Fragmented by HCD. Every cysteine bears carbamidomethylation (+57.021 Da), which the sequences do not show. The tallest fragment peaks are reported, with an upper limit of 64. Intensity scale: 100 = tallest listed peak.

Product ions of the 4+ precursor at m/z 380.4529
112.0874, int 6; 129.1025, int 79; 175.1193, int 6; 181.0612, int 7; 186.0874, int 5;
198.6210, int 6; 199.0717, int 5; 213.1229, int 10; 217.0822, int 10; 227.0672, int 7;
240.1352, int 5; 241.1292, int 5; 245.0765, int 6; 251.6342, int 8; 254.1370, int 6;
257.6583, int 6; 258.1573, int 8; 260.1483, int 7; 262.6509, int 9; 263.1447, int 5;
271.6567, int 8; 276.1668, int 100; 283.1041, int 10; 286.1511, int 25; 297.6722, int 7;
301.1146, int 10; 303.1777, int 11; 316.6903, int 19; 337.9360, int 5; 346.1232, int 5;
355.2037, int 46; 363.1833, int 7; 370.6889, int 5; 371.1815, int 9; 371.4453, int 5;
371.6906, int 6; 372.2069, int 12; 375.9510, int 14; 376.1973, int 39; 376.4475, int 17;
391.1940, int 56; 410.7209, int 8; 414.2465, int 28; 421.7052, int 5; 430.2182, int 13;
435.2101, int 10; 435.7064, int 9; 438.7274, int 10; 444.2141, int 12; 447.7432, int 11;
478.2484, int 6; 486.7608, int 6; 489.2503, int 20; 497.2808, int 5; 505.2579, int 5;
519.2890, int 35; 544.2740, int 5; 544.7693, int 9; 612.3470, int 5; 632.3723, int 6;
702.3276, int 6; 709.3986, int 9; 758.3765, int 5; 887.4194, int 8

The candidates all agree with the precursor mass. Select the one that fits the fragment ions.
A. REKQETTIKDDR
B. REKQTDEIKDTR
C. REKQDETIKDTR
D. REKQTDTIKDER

Option B. Ion types: b and y; matched: 6 for A, 15 for B, 13 for C and 9 for D.

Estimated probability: 0.99
Fragment annotation: 175.1193 is y1 | 276.1668 is y2 | 391.1940 is y3 | 519.2890 is y4 | 260.1483 is y4 2+ | 632.3723 is y5 | 316.6903 is y5 2+ | 438.7274 is y7 2+ | 489.2503 is y8 2+ | 286.1511 is b2 | 414.2465 is b3 | 271.6567 is b4 2+ | 758.3765 is b6 | 887.4194 is b7 | 444.2141 is b7 2+ | 251.6342 is y4-NH3 2+ | 372.2069 is y6-H2O 2+ | 544.2740 is y9-H2O 2+ | 544.7693 is y9-NH3 2+ | 198.6210 is b3-H2O 2+ | 262.6509 is b4-H2O 2+ | 263.1447 is b4-NH3 2+ | 370.6889 is b6-H2O 2+ | 371.1815 is b6-NH3 2+ | 435.2101 is b7-H2O 2+ | 435.7064 is b7-NH3 2+ | 258.1573 is a2 | 375.9510 is prec-H2O 4+ | 376.1973 is prec-NH3 4+ | 199.0717 is int(TD-H2O) | 217.0822 is int(TD) | 227.0672 is int(DE-H2O) | 245.0765 is int(DE) | 346.1232 is int(TDE) | 112.0874 is Imm-R-NH3 | 376.4475 is prec-NH3 4+ M+1